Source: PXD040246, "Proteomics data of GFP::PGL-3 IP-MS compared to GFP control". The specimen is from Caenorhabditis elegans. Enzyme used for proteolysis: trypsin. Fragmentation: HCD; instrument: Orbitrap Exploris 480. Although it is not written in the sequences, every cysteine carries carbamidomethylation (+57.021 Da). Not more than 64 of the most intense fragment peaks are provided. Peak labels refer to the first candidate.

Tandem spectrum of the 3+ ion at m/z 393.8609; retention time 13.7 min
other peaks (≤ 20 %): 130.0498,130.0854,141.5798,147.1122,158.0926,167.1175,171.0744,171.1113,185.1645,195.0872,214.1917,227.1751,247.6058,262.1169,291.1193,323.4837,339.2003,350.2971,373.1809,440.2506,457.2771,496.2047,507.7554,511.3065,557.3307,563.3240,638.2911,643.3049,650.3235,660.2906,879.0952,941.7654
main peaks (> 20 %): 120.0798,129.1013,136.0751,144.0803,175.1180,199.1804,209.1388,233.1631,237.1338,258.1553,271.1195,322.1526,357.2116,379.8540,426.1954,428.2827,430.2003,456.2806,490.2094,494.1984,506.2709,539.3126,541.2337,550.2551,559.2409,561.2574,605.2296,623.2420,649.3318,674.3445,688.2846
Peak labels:
494.20,y4
258.16,y2-64
322.15,y2
175.12,y1
430.20,y4-64
559.24,y5-64
456.28,b4
357.21,b3
539.31,b5-18
623.24,y5
428.28,a4
605.23,y5-18
660.29,y6-64
373.18,y3-64
557.33,b5
158.09,y1-17
339.20,b3-18
214.19,a2
247.61,y4(2+)
Sequence: KLDVTEGDM[Oxidation]R 0.99
Theoretical neutral mass: 1178.5601 Da
Mass error: +0.6 ppm
Share of listed intensity explained: 41%
From protein: Septin-type G domain-containing protein (unc-61, Q8I4C9)
Residues: 473-482
Protein's organism: Caenorhabditis elegans
Precursor neutral mass: 1178.561 Da
Order not fixed by the main ion series: K1-D3, G7-D8